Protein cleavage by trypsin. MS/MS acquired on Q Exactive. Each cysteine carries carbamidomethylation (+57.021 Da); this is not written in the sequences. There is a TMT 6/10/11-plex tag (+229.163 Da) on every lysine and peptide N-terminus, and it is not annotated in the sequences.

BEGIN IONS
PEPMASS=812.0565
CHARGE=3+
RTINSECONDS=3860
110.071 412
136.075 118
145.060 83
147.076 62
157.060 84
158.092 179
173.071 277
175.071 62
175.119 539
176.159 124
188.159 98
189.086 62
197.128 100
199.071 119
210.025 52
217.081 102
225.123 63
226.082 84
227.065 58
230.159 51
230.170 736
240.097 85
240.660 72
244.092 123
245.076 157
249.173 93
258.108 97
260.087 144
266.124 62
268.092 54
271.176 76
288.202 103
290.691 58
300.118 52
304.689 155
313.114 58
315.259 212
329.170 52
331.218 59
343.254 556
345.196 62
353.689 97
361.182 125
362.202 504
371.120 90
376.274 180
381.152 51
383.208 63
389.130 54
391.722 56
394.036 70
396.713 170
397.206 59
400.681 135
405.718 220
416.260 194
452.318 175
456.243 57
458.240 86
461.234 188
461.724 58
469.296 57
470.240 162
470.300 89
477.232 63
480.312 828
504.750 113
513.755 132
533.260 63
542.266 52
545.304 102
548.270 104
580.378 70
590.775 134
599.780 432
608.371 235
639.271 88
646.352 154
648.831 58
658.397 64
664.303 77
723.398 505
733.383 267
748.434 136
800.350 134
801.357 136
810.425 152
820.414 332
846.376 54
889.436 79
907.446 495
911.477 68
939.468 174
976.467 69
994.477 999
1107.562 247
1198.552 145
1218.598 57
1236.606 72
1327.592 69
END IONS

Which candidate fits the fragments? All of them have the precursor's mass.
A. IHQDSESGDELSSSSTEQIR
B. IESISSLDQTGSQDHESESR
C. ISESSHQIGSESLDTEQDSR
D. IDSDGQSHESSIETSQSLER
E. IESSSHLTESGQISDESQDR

Candidate A.

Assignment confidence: confident, 99%
Peak assignments: 110.071 = immonium H; 145.060 = internal SG; 147.076 = internal SS-CO; 157.060 = internal SS-H2O; 158.092 = y1-NH3; 175.071 = internal SS; 175.119 = y1; 189.086 = internal ST; 199.071 = internal SE-H2O; 217.081 = internal SE; 227.065 = internal DE-H2O; 230.170 = intact tag; 240.097 = internal EQ-H2O; 240.660 = b2²⁺; 244.092 = internal QD; 245.076 = internal DE; 258.108 = internal EQ; 260.087 = internal SGD; 266.124 = internal HQ; 271.176 = y2-NH3; 288.202 = y2; 304.689 = b3²⁺; 315.259 = a1; 343.254 = b1; 353.689 = b4-NH3²⁺; 362.202 = b4²⁺; 381.152 = internal HQD; 389.130 = internal ESGD; 396.713 = b5-H2O²⁺; 397.206 = b5-NH3²⁺; 405.718 = b5²⁺; 416.260 = y3; 452.318 = a2; 461.234 = b6-H2O²⁺; 461.724 = b6-NH3²⁺; 470.240 = b6²⁺; 480.312 = b2; 504.750 = b7-H2O²⁺; 513.755 = b7²⁺; 533.260 = b8-H2O²⁺; 542.266 = b8²⁺; 545.304 = y4; 580.378 = a3; 590.775 = b9-H2O²⁺; 599.780 = b9²⁺; 608.371 = b3; 646.352 = y5; 664.303 = b10²⁺; 723.398 = b4; 733.383 = y6; 810.425 = b5; 820.414 = y7; 889.436 = y8-H2O; 907.446 = y8; 911.477 = a6; 939.468 = b6; 976.467 = y9-H2O; 994.477 = y9; 1107.562 = y10; 1198.552 = b9; 1218.598 = y11-H2O; 1236.606 = y11; 1327.592 = b10